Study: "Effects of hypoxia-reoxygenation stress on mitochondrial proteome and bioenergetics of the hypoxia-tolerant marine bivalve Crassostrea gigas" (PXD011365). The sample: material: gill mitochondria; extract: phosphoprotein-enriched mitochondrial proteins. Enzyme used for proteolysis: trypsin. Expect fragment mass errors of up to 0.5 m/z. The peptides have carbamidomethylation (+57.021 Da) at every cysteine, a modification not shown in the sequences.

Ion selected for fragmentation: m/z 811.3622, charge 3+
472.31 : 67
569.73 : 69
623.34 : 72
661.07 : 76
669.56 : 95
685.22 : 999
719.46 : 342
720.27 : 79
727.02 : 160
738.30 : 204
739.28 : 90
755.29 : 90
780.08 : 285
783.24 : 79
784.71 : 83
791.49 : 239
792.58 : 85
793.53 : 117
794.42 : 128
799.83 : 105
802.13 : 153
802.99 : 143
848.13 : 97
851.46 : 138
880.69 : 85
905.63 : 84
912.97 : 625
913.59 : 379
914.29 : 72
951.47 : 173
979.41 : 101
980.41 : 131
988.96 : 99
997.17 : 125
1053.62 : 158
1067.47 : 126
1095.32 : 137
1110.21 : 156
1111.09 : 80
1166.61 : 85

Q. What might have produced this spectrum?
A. VNLLSEHGETEQDELDTDMEK [99%]

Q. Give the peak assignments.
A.
- y5, 623.34
- y6, 738.30
- y7, 851.46
- y8, 980.41
- y9, 1095.32
- y17^2+, 997.17
- y18^2+, 1053.62
- y19^2+, 1110.21
- b7, 793.53
- b9, 979.41
- b12^2+, 669.56
- b13^2+, 727.02
- b14^2+, 791.49
- b15^2+, 848.13
- b16^2+, 905.63
- a9, 951.47
- y6 isotope, 739.28

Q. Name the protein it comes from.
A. Spinster-like protein 2 (CGI_10026002, K1QJV5), residues 9 to 29 (not unique: other genes encoding it, 1).

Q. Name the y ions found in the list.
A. y5, y6, y7, y8, y9, y17, y18 and y19.

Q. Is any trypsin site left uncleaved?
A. No, none.

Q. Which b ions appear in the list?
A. b7, b9, b12, b13, b14, b15 and b16.